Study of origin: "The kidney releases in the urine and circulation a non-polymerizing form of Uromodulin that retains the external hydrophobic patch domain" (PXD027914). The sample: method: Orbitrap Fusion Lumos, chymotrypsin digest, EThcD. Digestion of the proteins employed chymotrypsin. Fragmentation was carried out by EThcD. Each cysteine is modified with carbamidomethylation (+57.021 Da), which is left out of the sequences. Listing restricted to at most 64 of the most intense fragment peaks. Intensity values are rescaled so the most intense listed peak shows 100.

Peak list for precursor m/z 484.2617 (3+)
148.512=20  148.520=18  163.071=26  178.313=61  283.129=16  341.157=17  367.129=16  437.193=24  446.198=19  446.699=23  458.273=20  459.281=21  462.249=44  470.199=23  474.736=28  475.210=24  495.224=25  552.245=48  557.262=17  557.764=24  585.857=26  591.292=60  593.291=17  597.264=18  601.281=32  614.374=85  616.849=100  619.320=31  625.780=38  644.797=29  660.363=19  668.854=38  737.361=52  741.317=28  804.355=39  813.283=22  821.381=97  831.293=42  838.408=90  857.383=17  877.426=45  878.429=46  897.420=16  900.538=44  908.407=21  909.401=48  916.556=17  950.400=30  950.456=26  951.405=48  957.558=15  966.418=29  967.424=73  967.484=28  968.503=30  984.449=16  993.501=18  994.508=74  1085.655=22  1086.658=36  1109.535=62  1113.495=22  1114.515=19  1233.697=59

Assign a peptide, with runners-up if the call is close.
DSM(ox)KGKGTRDKVL (very high, 99%)

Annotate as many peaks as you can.
c3 (367.129) | z4 (458.273) | z4+H (459.281) | c4 (495.224) | c5 (552.245) | z5 (614.374) | z11²⁺ (616.849) | c11²⁺ (619.320) | z12²⁺ (660.363) | c12²⁺ (668.854) | c7 (737.361) | b8-NH3 (804.355) | b8 (821.381) | c8 (838.408) | z8 (900.538) | y8 (916.556) | z9 (957.558) | c9-H (993.501) | c9 (994.508) | z10 (1085.655) | z10+H (1086.658) | c10 (1109.535) | z11+H (1233.697)

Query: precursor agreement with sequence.
Calculated m/z 484.2609 implies an error of +1.6 ppm.

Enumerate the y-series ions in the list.
y8.

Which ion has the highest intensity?
The ion observed at m/z 616.849 is z11²⁺. It represents the last 11 residues (MKGKGTRDKVL), charge 2+.